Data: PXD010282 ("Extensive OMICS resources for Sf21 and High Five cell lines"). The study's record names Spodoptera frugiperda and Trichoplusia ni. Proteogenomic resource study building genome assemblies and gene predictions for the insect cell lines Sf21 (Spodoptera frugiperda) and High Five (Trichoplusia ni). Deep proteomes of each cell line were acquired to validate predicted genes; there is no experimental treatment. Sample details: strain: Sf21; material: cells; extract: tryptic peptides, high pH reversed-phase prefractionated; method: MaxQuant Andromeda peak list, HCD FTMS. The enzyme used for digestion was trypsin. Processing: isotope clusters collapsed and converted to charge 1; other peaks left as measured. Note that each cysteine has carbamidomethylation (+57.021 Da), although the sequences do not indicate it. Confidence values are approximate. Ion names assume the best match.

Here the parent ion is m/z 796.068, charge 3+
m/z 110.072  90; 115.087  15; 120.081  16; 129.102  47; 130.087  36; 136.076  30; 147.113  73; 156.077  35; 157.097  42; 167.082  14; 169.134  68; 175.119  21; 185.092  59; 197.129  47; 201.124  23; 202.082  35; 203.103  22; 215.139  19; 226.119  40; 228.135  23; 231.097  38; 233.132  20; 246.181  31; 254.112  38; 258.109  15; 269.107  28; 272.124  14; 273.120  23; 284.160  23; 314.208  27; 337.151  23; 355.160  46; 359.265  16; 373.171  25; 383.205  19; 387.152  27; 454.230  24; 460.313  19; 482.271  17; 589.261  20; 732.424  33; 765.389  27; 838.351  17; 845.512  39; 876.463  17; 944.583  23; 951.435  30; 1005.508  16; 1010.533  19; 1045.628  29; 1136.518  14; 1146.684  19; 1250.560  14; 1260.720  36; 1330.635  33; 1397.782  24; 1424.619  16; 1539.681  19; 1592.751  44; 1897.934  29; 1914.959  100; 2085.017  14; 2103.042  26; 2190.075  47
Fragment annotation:
147.113  y1+ +K
246.181  y2+ +V
359.265  y3+ +L
460.313  y4+ +T
732.424  y7+ +NSA
845.512  y8+ +I
944.583  y9+ +V
1045.628  y10+ +T
1146.684  y11+ +T
1260.720  y12+ +N
1397.782  y13+ +H
1914.959  y18+
2103.042  y20+ +ST
2190.075  y21+ +S
197.129  b2+ +VP
284.160  b3+ +S
129.102  y1-H2O+
130.087  y1-NH3+
1897.934  y18-NH3+
2085.017  y20-H2O+
454.230  b5-H2O+
1424.619  b14-H2O+
169.134  a2+
157.097  internal PS-CO
167.082  internal PS-H2O
185.092  internal PS
201.124  internal TV
202.082  internal NS
203.103  internal TT
215.139  internal TL
228.135  internal IN
254.112  internal PSS-H2O
269.107  internal MH
272.124  internal PSS
273.120  internal NSA
314.208  internal TVI
373.171  internal PSST
387.152  internal PSSD
110.072  H immonium
Top hit: VPSSTPSSDMHNTTVINSATLVK
Estimated confidence: very high, 99%
Mods: none
Calculated mass: 2385.1846 Da
Backbone bonds with an ion: 14 of 22
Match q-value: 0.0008